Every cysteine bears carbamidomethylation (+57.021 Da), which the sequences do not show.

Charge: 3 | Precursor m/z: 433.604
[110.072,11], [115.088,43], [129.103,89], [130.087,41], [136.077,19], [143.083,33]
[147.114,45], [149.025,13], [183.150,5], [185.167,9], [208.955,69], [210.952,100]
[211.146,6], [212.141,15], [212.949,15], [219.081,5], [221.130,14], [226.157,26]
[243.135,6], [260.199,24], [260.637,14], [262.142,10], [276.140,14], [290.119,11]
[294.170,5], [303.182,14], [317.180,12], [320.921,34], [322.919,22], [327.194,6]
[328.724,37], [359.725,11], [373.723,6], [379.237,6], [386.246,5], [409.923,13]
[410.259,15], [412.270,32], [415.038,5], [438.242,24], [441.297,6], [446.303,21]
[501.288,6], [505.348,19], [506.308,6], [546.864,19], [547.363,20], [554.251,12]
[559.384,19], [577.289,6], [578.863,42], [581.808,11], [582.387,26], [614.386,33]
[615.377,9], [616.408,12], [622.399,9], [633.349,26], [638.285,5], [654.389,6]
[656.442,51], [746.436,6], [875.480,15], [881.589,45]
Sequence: AAM(ox)KPKPLSVLK (confident)
PTMs: oxidation on M3
Bonds covered: 9 of 11
Protein match: Dual E2 ubiquitin-conjugating enzyme/E3 ubiquitin-protein ligase BIRC6 (BIRC6, Q9NR09)
Position in protein: 4511-4522
Observed mass: 1297.790 Da
Fragment matches: 147.114 = y1 | 260.199 = y2 | 446.303 = y4 | 559.384 = y5 | 656.442 = y6 | 328.724 = y6^2+ | 881.589 = y8 | 441.297 = y8^2+ | 505.348 = y9^2+ | 578.863 = y10^2+ | 386.246 = y10^3+ | 614.386 = y11^2+ | 409.923 = y11^3+ | 143.083 = b2 | 290.119 = b3 | 129.103 = y1-H2O | 130.087 = y1-NH3 | 546.864 = y10-CH4SO^2+ | 582.387 = y11-CH4SO^2+ | 115.088 = a2 | 412.270 = prec-CH4SO^3+ | 501.288 = internal M(ox)KPK | 622.399 = internal PKPLSV | 410.259 = y11^3+ 13C | 547.363 = y10-CH4SO^2+ 13C

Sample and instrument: Species: Homo sapiens. Proteolysis: trypsin. Acquired with HCD fragmentation.